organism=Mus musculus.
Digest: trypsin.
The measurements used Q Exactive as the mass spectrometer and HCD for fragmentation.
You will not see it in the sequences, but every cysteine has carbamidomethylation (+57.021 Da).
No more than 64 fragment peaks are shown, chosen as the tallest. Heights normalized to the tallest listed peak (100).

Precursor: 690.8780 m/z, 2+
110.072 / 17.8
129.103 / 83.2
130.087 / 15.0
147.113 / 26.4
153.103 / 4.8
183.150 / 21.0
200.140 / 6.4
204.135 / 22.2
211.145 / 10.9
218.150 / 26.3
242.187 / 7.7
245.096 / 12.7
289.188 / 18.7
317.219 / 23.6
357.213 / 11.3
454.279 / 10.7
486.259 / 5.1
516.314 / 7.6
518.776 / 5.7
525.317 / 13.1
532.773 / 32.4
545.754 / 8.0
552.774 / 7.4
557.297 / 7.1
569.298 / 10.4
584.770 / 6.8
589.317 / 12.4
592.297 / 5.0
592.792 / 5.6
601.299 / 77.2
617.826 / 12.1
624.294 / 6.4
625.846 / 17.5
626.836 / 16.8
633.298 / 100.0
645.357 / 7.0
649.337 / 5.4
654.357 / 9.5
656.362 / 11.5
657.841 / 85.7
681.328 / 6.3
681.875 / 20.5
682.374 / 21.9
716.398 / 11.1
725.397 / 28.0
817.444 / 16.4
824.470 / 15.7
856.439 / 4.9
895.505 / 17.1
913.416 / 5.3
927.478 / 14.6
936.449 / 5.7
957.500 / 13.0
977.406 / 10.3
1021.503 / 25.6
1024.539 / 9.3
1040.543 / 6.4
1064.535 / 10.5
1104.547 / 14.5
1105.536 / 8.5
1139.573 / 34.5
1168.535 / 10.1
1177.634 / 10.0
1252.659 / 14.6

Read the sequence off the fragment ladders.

The neutral mass of the precursor (m/z 690.8780, 2+) is 1379.741 Da.

Stepping through the y ions from the C-terminus, beginning from water plus a proton (19.018):
y1 147.113: +128.095 = K
y2 204.135: +57.022 = G
y3 317.219: +113.084 = L/I
y4 454.279: +137.060 = H
y5 525.317: +71.038 = A
y6 654.357: +129.040 = E
y7 725.397: +71.040 = A
y8 824.470: +99.073 = V
y9 895.505: +71.035 = A
y10 1024.539: +129.034 = E
y11 1139.573: +115.034 = D
y12 1252.659: +113.086 = L/I
MH+ - last y ion: 128.09 = K

The b ions, taken from the N-terminus, build up from a proton (1.007):
b2 242.187: +241.180 = a gap that may be K + L/I (this step gives no order)
b3 357.213: +115.026 = D
b4 486.259: +129.046 = E
b5 557.297: +71.038 = A
b6 656.362: +99.065 = V
b8 856.439: +200.077 = a gap that may be A + E (this step gives no order)
b9 927.478: +71.039 = A
b10 1064.535: +137.057 = H
b11 1177.634: +113.099 = L/I
Difference between MH+ less water and the last b ion: 185.10 = a gap that may be G + K (this step gives no order)

Sequence matched: KLDEAVAEAHLGK (theoretical mass 1379.741 Da). The steps do not tell L from I, so the letters chosen there are not shown by the ladders.

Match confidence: 99%
Explained peaks: H immonium at 110.072, y1-H2O at 129.103, y1-NH3 at 130.087, y1 at 147.113, y2 at 204.135, b2 at 242.187, y3 at 317.219, b3 at 357.213, y4 at 454.279, b4 at 486.259, y5 at 525.317, b10 2+ at 532.773, b5 at 557.297, b11 2+ at 589.317, b12 2+ at 617.826, y12 2+ at 626.836, y6 at 654.357, b6 at 656.362, precursor-H2O 2+ at 681.875, precursor-NH3 2+ at 682.374, y7 at 725.397, y8 at 824.470, b8 at 856.439, y9 at 895.505, b9 at 927.478, y10 at 1024.539, b10 at 1064.535, y11 at 1139.573, b11 at 1177.634, y12 at 1252.659